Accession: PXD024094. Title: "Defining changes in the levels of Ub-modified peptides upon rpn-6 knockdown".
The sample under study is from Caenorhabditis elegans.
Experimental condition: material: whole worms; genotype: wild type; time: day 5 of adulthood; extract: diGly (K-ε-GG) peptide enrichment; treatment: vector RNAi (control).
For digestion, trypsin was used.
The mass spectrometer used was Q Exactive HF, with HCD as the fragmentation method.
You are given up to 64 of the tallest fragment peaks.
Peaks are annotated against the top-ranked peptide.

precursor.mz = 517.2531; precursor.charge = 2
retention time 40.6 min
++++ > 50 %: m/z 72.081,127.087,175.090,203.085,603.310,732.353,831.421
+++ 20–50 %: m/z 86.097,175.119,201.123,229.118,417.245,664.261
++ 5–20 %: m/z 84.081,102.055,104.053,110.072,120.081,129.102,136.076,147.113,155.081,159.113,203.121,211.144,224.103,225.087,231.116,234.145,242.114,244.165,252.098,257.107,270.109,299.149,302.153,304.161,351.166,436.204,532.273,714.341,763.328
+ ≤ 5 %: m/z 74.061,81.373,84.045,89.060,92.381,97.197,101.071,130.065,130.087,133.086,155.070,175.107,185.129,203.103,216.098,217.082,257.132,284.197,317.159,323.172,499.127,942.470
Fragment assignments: 72.081 [imm(V)], 84.045 [imm(E-H2O)], 86.097 [imm(L/I)], 102.055 [imm(E)], 104.053 [imm(M)], 175.090 [a2], 175.119 [y1], 201.123 [internal VE-CO], 203.085 [b2], 203.121 [internal MV-CO], 229.118 [internal VE], 231.116 [internal MV], 302.153 [b3], 304.161 [y2], 417.245 [y3], 532.273 [y4], 603.310 [y5], 714.341 [y6-H2O], 732.353 [y6], 831.421 [y7]
Candidate peptides: {"AMVEADLER": "almost certain, 99%"}
Modifications: none
Monoisotopic mass: 1032.4910 Da
Mass error: +0.6 ppm
Bonds covered: 7 of 8
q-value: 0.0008
Source protein: Tropomyosin isoforms c/e (lev-11, Q27249)
Protein positions: 142-150
Species: Caenorhabditis elegans
Specificity: one end was not made by the enzyme